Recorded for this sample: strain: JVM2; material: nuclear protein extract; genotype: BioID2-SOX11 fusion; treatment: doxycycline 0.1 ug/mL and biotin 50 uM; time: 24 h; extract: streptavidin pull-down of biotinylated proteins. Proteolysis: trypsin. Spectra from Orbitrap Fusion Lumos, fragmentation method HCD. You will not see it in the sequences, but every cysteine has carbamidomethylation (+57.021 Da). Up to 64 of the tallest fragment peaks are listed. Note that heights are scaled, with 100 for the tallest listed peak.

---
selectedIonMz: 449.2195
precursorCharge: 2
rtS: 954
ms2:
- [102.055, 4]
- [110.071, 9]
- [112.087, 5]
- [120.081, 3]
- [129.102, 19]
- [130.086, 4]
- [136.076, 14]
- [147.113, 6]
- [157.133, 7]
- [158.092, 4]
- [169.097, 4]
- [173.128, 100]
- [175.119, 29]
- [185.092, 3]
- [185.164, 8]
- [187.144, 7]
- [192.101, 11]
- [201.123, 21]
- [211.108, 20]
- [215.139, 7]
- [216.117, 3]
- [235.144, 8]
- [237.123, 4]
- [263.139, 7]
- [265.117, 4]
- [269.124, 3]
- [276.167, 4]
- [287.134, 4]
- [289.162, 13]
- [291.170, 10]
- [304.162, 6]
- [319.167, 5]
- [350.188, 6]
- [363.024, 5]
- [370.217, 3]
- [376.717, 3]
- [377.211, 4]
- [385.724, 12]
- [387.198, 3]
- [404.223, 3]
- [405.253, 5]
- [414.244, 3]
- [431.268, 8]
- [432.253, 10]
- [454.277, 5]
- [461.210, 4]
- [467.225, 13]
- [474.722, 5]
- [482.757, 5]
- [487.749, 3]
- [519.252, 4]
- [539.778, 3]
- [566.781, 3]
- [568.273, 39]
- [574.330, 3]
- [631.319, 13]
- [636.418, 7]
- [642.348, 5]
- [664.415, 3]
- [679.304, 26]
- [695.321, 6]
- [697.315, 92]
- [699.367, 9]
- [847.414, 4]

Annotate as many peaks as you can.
{"y(1) +R": 175.119, "y(2) +E": 304.162, "y(3) +Y": 467.225, "y(4) +T": 568.273, "y(5) +E": 697.315, "b(2) +SL": 201.123, "y(1)-NH3": 158.092, "y(2)-NH3": 287.134, "y(5)-H2O": 679.304, "a(2)": 173.128, "internal TY-CO": 237.123, "internal TY": 265.117, "imm. E": 102.055, "imm. R-NH3": 112.087, "imm. Y": 136.076}

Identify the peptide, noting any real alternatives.
SLETYER 0.99

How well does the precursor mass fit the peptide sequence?
m/z (calc) = 449.2193; error = +0.5 ppm.

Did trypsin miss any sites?
No missed cleavages.

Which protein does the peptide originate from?
Vacuolar protein sorting-associated protein 72 homolog (VPS72, Q15906), residues 186 to 192.